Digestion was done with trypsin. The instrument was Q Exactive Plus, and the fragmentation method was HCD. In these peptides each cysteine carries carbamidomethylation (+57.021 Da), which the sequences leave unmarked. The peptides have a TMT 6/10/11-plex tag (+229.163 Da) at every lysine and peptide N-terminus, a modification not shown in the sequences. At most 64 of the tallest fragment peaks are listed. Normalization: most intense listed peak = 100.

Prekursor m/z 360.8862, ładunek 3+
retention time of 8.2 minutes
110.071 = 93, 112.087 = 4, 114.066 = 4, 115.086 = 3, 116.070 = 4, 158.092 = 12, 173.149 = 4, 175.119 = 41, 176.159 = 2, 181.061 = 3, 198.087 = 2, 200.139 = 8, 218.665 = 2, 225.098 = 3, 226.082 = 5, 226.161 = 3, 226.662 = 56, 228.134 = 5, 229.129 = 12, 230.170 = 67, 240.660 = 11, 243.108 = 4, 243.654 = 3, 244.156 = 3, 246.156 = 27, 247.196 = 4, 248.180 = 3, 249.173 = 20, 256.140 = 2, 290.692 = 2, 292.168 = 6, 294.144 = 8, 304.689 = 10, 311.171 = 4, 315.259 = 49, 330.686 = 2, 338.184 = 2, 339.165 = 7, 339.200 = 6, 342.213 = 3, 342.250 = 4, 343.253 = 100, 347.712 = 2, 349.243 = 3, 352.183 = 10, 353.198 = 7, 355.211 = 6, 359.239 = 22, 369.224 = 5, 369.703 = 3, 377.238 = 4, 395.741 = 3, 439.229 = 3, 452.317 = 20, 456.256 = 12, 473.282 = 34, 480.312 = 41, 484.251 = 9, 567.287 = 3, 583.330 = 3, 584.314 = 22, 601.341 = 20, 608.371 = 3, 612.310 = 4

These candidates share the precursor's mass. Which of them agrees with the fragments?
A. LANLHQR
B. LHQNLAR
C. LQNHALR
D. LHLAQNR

Candidate B, LHQNLAR. A count of matched b and y ions gives 3 for A, 11 for B, 4 for C and 6 for D.

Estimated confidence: near certain
Explained peaks: 110.071 = imm H, 112.087 = imm R-NH3, 158.092 = y1-NH3, 175.119 = y1, 200.139 = internal NL-CO, 228.134 = internal NL, 229.129 = y2-NH3, 230.170 = whole tag, 240.660 = b2++, 243.108 = internal QN, 246.156 = y2, 304.689 = b3++, 315.259 = a1, 342.213 = y3-NH3, 343.253 = b1, 353.198 = b4-NH3++, 355.211 = prec-NH3+++, 359.239 = y3, 369.703 = y6++, 452.317 = a2, 456.256 = y4-NH3, 473.282 = y4, 480.312 = b2, 584.314 = y5-NH3, 601.341 = y5, 608.371 = b3